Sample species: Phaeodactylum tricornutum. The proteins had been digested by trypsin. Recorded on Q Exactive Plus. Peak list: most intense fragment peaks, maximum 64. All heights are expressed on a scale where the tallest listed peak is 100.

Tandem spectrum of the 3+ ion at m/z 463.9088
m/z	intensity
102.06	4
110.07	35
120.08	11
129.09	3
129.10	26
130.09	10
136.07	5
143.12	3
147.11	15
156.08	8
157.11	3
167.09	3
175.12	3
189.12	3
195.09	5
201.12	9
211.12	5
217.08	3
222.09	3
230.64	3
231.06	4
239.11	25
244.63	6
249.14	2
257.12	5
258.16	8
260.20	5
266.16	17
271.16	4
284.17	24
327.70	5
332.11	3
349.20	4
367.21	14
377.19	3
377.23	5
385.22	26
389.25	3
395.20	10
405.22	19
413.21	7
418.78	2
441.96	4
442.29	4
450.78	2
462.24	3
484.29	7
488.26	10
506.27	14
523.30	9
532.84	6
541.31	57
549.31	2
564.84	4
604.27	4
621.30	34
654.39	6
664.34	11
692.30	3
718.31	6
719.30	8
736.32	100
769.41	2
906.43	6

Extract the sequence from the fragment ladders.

From precursor m/z 463.9088 and charge 3+, the neutral mass comes to 1388.705 Da.

y series read C-terminus first; origin at water plus a proton (19.018):
y1 147.11: +128.09 = K
y2 284.17: +137.06 = H
y3 385.22: +101.05 = T
y4 484.29: +99.07 = V
y5 541.31: +57.02 = G
y6 654.39: +113.08 = L/I
y7 769.41: +115.02 = D
Gap between the last y ion and the whole peptide (MH+): 620.30 = a gap that this step does not resolve

Series: b; read from: N-terminus; start: a proton (1.007):
b2 258.16: +257.15 = a gap that may be E + K, or R + T (this step gives no order)
b3 405.22: +147.06 = F
b4 506.27: +101.05 = T
b5 621.30: +115.03 = D
b6 736.32: +115.02 = D
b8 906.43: +170.11 = a gap that may be A + V, or G + L/I (this step gives no order)

What the steps support is (257.15 Da)FTDDLGVTHK; they leave the rest open. Read L as L or I.

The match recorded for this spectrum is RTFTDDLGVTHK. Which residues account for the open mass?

- RT: calculated 257.149, observed 257.15
The peptide's calculated mass is 1388.705 Da.

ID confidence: very strong
Peak identities: {"y1": 147.11, "y2": 284.17, "y3": 385.22, "y4": 484.29, "y5": 541.31, "y5++": 271.16, "y6": 654.39, "y6++": 327.70, "y7": 769.41, "b2": 258.16, "b3": 405.22, "b4": 506.27, "b5": 621.30, "b6": 736.32, "b8": 906.43, "y1-H2O": 129.10, "y1-NH3": 130.09, "y2-H2O": 266.16, "y3-H2O": 367.21, "y5-H2O": 523.30, "b4-H2O": 488.26, "b4-H2O++": 244.63, "b5-NH3": 604.27, "b6-H2O": 718.31, "b6-NH3": 719.30, "a3": 377.23, "int VT": 201.12, "int TH-CO": 211.12, "int TD": 217.08, "int DD": 231.06, "int TH": 239.11, "int TDD": 332.11, "int GVTH": 395.20, "imm. H": 110.07, "imm. F": 120.08}